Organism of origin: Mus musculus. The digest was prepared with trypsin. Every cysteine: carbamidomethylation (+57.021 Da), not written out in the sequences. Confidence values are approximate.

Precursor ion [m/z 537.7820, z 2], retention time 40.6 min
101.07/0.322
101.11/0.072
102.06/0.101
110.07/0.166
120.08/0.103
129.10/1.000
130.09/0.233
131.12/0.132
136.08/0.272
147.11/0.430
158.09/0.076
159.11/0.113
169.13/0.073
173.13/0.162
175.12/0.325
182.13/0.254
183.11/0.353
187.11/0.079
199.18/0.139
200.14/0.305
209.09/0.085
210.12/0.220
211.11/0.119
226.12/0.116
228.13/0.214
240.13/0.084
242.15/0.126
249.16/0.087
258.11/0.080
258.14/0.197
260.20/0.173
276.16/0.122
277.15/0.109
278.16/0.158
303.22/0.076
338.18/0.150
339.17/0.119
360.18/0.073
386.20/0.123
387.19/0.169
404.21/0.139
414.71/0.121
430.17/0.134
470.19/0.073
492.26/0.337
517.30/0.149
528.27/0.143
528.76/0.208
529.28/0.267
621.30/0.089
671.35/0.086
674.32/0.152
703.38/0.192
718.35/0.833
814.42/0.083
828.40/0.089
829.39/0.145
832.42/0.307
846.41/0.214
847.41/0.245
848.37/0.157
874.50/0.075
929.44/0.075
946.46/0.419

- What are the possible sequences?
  {"KNEWIQEK": 0.99}

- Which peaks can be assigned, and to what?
  y1 at 147.11 | y2 at 276.16 | y3 at 404.21 | y4 at 517.30 | y5 at 703.38 | y6 at 832.42 | y7 at 946.46 | b5 at 671.35 | y1-H2O at 129.10 | y1-NH3 at 130.09 | y2-H2O at 258.14 | y3-H2O at 386.20 | y3-NH3 at 387.19 | y7-NH3 at 929.44 | b2-NH3 at 226.12 | a1 at 101.11 | prec-NH3 2+ at 529.28 | internal NEW at 430.17 | immonium Q at 101.07 | immonium E at 102.06